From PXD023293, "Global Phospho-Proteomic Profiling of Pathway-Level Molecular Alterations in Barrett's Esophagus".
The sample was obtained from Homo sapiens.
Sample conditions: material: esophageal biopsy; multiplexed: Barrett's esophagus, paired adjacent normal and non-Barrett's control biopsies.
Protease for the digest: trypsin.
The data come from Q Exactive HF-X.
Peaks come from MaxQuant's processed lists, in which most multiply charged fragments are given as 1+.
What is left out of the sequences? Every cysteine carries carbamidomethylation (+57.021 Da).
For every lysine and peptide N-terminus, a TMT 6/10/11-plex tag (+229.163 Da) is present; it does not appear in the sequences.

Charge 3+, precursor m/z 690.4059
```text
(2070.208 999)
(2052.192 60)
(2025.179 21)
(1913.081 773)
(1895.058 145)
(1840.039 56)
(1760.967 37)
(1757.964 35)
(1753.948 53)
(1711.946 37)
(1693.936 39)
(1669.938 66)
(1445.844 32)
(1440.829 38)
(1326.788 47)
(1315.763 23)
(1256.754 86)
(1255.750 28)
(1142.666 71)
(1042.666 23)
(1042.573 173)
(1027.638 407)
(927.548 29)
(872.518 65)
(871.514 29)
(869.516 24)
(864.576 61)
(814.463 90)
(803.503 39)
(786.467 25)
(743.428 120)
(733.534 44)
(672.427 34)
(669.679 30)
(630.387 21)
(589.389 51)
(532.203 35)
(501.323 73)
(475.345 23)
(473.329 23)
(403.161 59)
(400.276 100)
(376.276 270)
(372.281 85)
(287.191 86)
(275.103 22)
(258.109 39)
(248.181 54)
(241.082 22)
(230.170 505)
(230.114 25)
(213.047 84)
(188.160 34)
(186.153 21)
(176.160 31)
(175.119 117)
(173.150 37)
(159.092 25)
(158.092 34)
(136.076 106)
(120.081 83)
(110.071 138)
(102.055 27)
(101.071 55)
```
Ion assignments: intact tag at 230.170, y4 at 1027.638, y1 at 376.276, b8 at 1042.573, b5 at 743.428, imm(Y) at 136.076, b2 at 400.276, b6 at 814.463, b1 at 287.191, a2 at 372.281, b3 at 501.323, y5 at 1142.666, y10 at 1669.938, y3 at 864.576, imm(Q) at 101.071, y7 at 1326.788, y2 at 733.534, b11 at 1693.936, y8 at 1440.829, b7 at 927.548, y6 at 1255.750, a6 at 786.467, a3 at 473.329
Proposed sequence: GITQNALDYMKK
Confidence: very high, 99%
PTMs: only the fixed ones
Formula: C84[13C]12H160N19[15N]3O25S
Error: -0.0 ppm
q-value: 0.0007
Observed mass: 2068.196 Da
Order taken from the database: none